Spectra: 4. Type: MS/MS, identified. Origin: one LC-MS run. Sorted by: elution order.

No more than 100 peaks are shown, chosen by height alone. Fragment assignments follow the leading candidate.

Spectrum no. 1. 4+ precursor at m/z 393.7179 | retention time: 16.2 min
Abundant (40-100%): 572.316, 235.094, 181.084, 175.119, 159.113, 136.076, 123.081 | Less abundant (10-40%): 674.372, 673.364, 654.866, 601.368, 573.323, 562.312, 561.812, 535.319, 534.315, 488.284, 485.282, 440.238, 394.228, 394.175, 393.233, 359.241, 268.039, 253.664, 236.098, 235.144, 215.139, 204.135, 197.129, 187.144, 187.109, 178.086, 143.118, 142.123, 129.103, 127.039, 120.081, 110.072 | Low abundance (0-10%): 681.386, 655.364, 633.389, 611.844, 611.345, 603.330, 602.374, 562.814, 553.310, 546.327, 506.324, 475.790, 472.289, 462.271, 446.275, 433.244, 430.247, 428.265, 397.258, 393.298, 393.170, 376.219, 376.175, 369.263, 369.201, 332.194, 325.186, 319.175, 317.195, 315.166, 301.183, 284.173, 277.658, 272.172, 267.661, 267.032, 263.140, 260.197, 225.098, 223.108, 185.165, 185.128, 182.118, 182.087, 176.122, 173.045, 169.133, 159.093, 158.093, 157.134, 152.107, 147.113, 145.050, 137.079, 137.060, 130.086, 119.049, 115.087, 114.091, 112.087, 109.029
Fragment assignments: 110.072 is imm(H) | 112.087 is imm(R-NH3) | 136.076 is imm(Y) | 137.079 is imm(Y) isotope | 158.093 is y1-NH3 | 175.119 is y1 | 176.122 is y1 isotope | 235.144 is a2 | 263.140 is b2 | 369.201 is y3 | 440.238 is y4 | 475.790 is y8^2+ | 561.812 is y10^2+ | 562.312 is y10^2+ isotope | 562.814 is y10^2+ 2nd isotope | 611.345 is y11^2+ | 611.844 is y11^2+ isotope | 654.866 is y12^2+ | 655.364 is y12^2+ isotope | 681.386 is y6
Suggested sequence: VYSVGDRIQIAGHR selected as M+1
Est. probability: 95%
PTMs: none
Chemical formula: C68H111N23O20
Monoisotopic mass: 1569.8376 Da
Cleavages seen: 8 of 13
Residues whose order the peaks leave open: V1-Y2, G5-D6, R7-I8, Q9-I10, G12-H13

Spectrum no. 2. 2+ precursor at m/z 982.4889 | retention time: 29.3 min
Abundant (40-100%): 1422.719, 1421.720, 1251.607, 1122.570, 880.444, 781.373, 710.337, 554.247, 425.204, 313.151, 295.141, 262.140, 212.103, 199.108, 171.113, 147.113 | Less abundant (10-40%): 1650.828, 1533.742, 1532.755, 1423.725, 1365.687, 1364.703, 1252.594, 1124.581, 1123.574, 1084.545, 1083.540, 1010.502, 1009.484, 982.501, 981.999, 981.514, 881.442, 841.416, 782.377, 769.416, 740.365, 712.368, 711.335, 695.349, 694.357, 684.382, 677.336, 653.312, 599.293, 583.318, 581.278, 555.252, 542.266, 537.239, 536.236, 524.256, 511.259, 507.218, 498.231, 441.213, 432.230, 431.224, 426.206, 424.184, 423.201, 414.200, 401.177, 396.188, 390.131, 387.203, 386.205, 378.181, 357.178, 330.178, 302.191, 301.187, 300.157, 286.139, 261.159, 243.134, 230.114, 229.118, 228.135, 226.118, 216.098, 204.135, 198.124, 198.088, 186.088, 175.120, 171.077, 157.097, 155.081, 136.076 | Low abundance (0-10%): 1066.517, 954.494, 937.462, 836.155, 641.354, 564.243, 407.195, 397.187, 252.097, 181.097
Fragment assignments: 136.076 is imm(Y) | 147.113 is y1 | 157.097 is internal GV | 171.113 is a2 | 181.097 is b2-H2O | 186.088 is internal QG | 198.088 is internal NT-H2O | 199.108 is b2 | 212.103 is internal PN | 216.098 is internal NT | 228.135 is internal VAG | 229.118 is internal EV | 230.114 is internal TQ | 243.134 is internal LE | 262.140 is y2 | 286.139 is internal GVE | 295.141 is b3-H2O | 300.157 is internal GLE | 313.151 is b3 | 357.178 is internal EVAG | 386.205 is a4 | 396.188 is b4-H2O | 401.177 is internal NTQG | 407.195 is y3-H2O | 414.200 is b4 | 425.204 is y3 | 426.206 is y3 isotope | 441.213 is internal PNTQ | 498.231 is internal PNTQG | 536.236 is y4-H2O | 537.239 is y4-H2O isotope | 554.247 is y4 | 555.252 is y4 isotope | 653.312 is y5 | 694.357 is b7-H2O | 710.337 is y6 | 711.335 is y6 isotope | 712.368 is b7 | 781.373 is y7 | 782.377 is y7 isotope | 841.416 is b8 | 880.444 is y8 | 881.442 is y8 isotope | 937.462 is b9-NH3 | 954.494 is b9 | 1009.484 is y9 | 1066.517 is b10-NH3 | 1083.540 is b10 | 1084.545 is b10 isotope | 1122.570 is y10 | 1123.574 is y10 isotope | 1124.581 is y10 2nd isotope | 1251.607 is y11 | 1364.703 is y12 | 1421.720 is y13 | 1422.719 is y13 isotope | 1423.725 is y13 2nd isotope | 1532.755 is y14-NH3 | 1650.828 is y15
Suggested sequence: TPNTQGLELEVAGVEYDK selected as M+1
Est. probability: 99%
PTMs: none
Chemical formula: C85H135N21O32
Monoisotopic mass: 1961.9582 Da
Cleavages seen: 16 of 17
Residues whose order the peaks leave open: T1-P2

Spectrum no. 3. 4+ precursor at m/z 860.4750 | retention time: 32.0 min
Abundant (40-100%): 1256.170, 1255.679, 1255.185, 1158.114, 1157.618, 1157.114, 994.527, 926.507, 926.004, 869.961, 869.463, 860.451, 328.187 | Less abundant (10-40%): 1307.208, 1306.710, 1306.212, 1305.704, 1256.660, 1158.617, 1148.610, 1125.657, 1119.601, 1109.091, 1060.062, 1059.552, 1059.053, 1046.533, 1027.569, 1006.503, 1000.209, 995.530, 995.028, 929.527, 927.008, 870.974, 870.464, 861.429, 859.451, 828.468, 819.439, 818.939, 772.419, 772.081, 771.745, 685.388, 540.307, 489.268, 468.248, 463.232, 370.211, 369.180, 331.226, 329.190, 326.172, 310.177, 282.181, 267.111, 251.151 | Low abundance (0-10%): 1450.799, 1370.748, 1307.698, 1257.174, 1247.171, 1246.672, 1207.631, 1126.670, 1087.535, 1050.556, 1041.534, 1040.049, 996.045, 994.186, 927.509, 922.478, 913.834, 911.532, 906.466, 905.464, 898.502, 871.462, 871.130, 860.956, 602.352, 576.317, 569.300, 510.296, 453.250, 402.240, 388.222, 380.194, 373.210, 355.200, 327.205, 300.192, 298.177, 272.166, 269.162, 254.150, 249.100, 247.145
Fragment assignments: 249.100 is internal EH-H2O | 251.151 is internal HL | 267.111 is internal EH | 298.177 is internal TPV | 300.192 is a3 | 310.177 is b3-H2O | 326.172 is internal PVE | 327.205 is internal KTP | 328.187 is b3 | 329.190 is b3 isotope | 331.226 is y2 | 373.210 is internal ISAT | 380.194 is internal EHL | 388.222 is internal SATK | 463.232 is internal PVEH | 510.296 is b5-H2O | 576.317 is internal PVEHL | 771.745 is y20^3+ | 772.081 is y20^3+ isotope | 772.419 is y20^3+ 2nd isotope | 818.939 is y14^2+ | 819.439 is y14^2+ isotope | 828.468 is b8 | 869.463 is y15^2+ | 869.961 is y15^2+ isotope | 870.464 is y15^2+ 2nd isotope | 905.464 is y7-NH3 | 906.466 is y7-NH3 isotope | 911.532 is b9-H2O | 922.478 is y7 | 926.004 is y16^2+ | 926.507 is y16^2+ isotope | 927.008 is y16^2+ 2nd isotope | 927.509 is y16^2+ 3rd isotope | 929.527 is b9 | 994.527 is y17^2+ | 995.028 is y17^2+ isotope | 995.530 is y17^2+ 2nd isotope | 1006.503 is y8-NH3 | 1059.053 is y18^2+ | 1059.552 is y18^2+ isotope | 1060.062 is y18^2+ 2nd isotope | 1119.601 is y9-NH3 | 1125.657 is b11 | 1148.610 is y20-NH3^2+ | 1157.114 is y20^2+ | 1157.618 is y20^2+ isotope | 1158.114 is y20^2+ 2nd isotope | 1158.617 is y20^2+ 3rd isotope | 1246.672 is y22-NH3^2+ | 1247.171 is y22-NH3^2+ isotope | 1255.185 is y22^2+ | 1255.679 is y22^2+ isotope | 1256.170 is y22^2+ 2nd isotope | 1305.704 is y23^2+ | 1306.212 is y23^2+ isotope | 1306.710 is y23^2+ 2nd isotope | 1307.208 is y23^2+ 3rd isotope | 1450.799 is b14
Suggested sequence: EVVISATKTPVPVEHLTSSVQVITGEYIERR selected as M+1
Est. probability: 90%
PTMs: none
Chemical formula: C152H253N41O49
Monoisotopic mass: 3436.8566 Da
Cleavages seen: 11 of 30
Residues whose order the peaks leave open: E1-V3, I4-K8, P10-V11, P12-V13, S18-T24, G25-E29

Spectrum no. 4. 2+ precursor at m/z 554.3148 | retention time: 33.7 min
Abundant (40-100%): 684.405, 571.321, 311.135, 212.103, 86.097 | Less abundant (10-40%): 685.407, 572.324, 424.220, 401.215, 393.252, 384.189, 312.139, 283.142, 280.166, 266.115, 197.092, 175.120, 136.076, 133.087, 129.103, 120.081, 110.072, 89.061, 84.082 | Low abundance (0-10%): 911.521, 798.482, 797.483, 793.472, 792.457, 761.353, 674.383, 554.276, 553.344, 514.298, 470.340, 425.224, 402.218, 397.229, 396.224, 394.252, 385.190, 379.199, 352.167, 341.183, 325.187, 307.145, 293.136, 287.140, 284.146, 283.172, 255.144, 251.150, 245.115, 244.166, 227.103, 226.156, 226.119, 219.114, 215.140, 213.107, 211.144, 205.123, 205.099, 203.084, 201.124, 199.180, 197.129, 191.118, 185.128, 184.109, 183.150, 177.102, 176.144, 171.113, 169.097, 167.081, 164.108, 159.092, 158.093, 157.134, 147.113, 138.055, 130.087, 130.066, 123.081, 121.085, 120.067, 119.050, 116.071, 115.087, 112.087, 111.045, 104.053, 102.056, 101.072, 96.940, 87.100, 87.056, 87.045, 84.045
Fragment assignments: 84.045 is imm(E-H2O) | 86.097 is imm(L/I) | 87.056 is imm(N) | 87.100 is imm(L/I) isotope | 102.056 is imm(E) | 112.087 is imm(R-NH3) | 158.093 is y1-NH3 | 169.097 is a2 | 171.113 is internal LG | 175.120 is y1 | 183.150 is internal LP-CO | 184.109 is internal PN-CO | 197.092 is b2 | 211.144 is internal LP | 212.103 is internal PN | 213.107 is internal PN isotope | 227.103 is internal PE | 283.142 is a3 | 284.146 is a3 isotope | 311.135 is b3 | 312.139 is b3 isotope | 325.187 is internal PNL | 384.189 is y3-NH3 | 385.190 is y3-NH3 isotope | 396.224 is a4 | 397.229 is a4 isotope | 401.215 is y3 | 402.218 is y3 isotope | 424.220 is b4 | 425.224 is b4 isotope | 514.298 is y4 | 571.321 is y5 | 572.324 is y5 isotope | 684.405 is y6 | 685.407 is y6 isotope | 797.483 is y7 | 798.482 is y7 isotope
Suggested sequence: [Formyl]-APNLLGLPER
Est. probability: 90%
PTMs: formylation on the N-terminus
Chemical formula: C49H82N14O15
Monoisotopic mass: 1106.6084 Da
Error: +6.0 ppm
Cleavages seen: 7 of 9
Residues whose order the peaks leave open: A1-P2, P8-E9

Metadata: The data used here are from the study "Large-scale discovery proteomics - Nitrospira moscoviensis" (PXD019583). In terms of species, the sample is from Nitrospira moscoviensis. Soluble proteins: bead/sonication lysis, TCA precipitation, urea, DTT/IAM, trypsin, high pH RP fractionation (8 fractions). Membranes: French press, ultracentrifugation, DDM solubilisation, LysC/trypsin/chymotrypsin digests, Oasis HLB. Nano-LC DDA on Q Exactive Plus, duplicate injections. Sample conditions: strain: M-1; genome: NZ_CP011801.1; material: cells; medium: NOB mineral salts medium with nitrite; setting: membrane bioreactor, steady state; extract: membrane protein fraction (DDM solubilised). The proteins had been digested by trypsin.